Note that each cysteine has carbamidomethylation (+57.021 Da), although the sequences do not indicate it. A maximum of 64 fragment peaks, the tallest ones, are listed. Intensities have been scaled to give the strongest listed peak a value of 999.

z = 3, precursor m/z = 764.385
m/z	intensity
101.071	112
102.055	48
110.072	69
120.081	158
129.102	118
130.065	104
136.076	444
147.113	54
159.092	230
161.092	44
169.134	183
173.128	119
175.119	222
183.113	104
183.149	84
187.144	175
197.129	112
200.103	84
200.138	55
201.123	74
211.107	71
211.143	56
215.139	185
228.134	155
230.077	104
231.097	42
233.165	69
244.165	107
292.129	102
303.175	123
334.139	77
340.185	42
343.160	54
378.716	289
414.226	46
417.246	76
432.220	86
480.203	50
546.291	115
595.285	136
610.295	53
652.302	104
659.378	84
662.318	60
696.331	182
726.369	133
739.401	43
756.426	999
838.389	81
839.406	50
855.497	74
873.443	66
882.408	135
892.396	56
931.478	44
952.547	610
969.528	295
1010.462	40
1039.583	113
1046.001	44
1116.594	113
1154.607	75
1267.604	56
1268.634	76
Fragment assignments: 101.071: immonium Q, 102.055: immonium E, 136.076: immonium Y, 161.092: a2, 169.134: internal PV-CO, 173.128: internal SL-CO, 175.119: y1, 183.113: internal SL-H2O, 183.149: internal PL-CO, 187.144: internal LT-CO, 197.129: internal PV, 200.138: internal LN-CO, 201.123: internal SL, 211.143: internal PL, 215.139: internal LT, 228.134: internal LN, 230.077: internal ND, 231.097: internal TE, 292.129: internal YQ, 334.139: b3-H2O, 340.185: internal PLE, 343.160: internal LND, 378.716: y6²⁺, 417.246: y3, 480.203: b4, 546.291: y4, 659.378: y5, 662.318: b6-H2O, 739.401: y6-NH3, 756.426: y6, 855.497: y7, 892.396: b8-H2O, 952.547: y8, 1039.583: y9, 1154.607: y10, 1268.634: y11
Rank 1: TSYQSLTELNDSPVPLELER, secure, 99%
Formula: C99H159N25O37; Monoisotopic mass: 2290.1329 Da; Matched intensity: 65%; Cleavages seen: 11 of 19; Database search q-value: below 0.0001; Protein match: Syntaxin-binding protein 5-like (Stxbp5l, Q5DQR4); Organism: Mus musculus

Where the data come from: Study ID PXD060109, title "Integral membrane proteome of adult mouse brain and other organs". The sample was prepared from Mus musculus. The sample: genotype: wild type; material: forebrain; extract: integral membrane fraction (carbonate-extracted); time: adult. Cleavage enzyme: trypsin.